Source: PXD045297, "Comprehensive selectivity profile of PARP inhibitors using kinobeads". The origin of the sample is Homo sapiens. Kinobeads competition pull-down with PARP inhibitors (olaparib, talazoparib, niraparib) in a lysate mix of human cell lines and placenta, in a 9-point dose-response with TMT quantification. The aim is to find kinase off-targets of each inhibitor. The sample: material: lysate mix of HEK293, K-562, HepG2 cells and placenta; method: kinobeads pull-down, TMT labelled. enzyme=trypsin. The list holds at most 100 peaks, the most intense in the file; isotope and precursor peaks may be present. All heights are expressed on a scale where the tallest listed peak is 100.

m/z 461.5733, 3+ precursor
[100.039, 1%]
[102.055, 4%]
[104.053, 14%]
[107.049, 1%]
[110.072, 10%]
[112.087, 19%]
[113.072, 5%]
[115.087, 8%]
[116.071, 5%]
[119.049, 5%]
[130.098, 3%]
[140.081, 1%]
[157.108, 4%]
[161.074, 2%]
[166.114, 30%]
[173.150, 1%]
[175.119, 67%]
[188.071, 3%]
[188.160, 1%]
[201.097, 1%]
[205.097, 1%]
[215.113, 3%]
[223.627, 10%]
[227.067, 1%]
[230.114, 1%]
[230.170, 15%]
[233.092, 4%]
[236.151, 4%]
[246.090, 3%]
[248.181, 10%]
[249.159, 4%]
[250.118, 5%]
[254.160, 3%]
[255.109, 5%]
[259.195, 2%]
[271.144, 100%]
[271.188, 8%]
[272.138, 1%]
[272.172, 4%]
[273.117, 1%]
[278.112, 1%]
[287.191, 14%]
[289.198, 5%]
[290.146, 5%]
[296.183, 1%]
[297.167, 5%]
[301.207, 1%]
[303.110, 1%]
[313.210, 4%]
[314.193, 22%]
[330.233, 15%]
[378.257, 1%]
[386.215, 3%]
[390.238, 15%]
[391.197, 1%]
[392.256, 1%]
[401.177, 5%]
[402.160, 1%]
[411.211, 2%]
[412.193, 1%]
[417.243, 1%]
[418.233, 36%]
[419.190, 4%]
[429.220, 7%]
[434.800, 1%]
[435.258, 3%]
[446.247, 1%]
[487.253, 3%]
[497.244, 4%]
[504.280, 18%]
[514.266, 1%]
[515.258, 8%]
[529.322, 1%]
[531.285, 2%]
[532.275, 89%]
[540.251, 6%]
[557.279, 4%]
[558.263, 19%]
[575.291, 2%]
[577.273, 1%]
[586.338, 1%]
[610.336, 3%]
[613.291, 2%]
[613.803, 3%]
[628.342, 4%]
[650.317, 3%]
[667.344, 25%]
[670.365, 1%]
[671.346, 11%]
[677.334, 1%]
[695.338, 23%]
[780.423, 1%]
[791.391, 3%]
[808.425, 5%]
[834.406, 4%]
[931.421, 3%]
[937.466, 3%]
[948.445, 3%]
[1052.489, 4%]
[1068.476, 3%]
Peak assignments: 175.119 -> y1 | 166.114 -> y2^2 | 446.247 -> y3 | 223.627 -> y3^2 | 575.291 -> y4 | 287.191 -> b1 | 418.233 -> b2 | 532.275 -> b3 | 695.338 -> b4 | 808.425 -> b5 | 937.466 -> b6 | 1052.489 -> b7 | 157.108 -> y1-H2O | 313.210 -> y2-H2O | 314.193 -> y2-NH3 | 429.220 -> y3-NH3 | 215.113 -> y3-NH3^2 | 557.279 -> y4-H2O | 558.263 -> y4-NH3 | 670.365 -> y5-H2O | 671.346 -> y5-NH3 | 834.406 -> y6-NH3 | 948.445 -> y7-NH3 | 540.251 -> y8-NH3^2 | 514.266 -> b3-H2O | 677.334 -> b4-H2O | 791.391 -> b5-NH3 | 259.195 -> a1 | 390.238 -> a2 | 504.280 -> a3 | 667.344 -> a4 | 780.423 -> a5 | 246.090 -> internal-MN | 250.118 -> internal-NY-CO | 272.138 -> internal-DR | 278.112 -> internal-NY | 391.197 -> internal-NYL | 401.177 -> internal-EDR | 102.055 -> imm(E) | 104.053 -> imm(M) | 112.087 -> imm(R-NH3) | 230.170 -> tag ion
Peptide matches: {"[TMT6plex]-GMNYLEDRR": "very high, 99%"}
Theoretical neutral mass: 1381.6975 Da | Error: +0.4 ppm | Matched intensity: 64% | Cleavages seen: 8 of 8 | From protein: Epidermal growth factor receptor (EGFR, P00533) | Location: 824-832 | Species: Homo sapiens | Observed mass: 1381.698 Da